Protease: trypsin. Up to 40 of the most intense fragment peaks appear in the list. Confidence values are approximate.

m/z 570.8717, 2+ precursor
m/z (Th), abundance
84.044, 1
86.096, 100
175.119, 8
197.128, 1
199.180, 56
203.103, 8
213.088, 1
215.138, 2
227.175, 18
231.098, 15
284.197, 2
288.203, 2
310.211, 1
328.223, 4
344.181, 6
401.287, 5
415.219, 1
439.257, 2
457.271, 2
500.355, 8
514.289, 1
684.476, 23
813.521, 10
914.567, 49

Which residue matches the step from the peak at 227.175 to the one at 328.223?
With a residue mass of 101.048, threonine (T) matches the gap of 101.048.

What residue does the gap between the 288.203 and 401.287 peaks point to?
The gap comes to 113.084. The residue that fits is leucine or isoleucine (L/I), residue mass 113.084.

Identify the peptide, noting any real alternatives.
LITEIAVLLR
Probability: 0.99

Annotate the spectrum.
84.044 E-H2O immonium, 86.096 L/I immonium, 175.119 y1, 197.128 int. IT-H2O, 199.180 a2, 203.103 int. TE-CO, 213.088 int. TE-H2O, 215.138 int. IT, 227.175 b2, 231.098 int. TE, 284.197 int. IAV, 288.203 y2, 310.211 b3-H2O, 328.223 b3, 344.181 int. ITE, 401.287 y3, 415.219 int. TEIA, 439.257 b4-H2O, 500.355 y4, 684.476 y6, 813.521 y7, 914.567 y8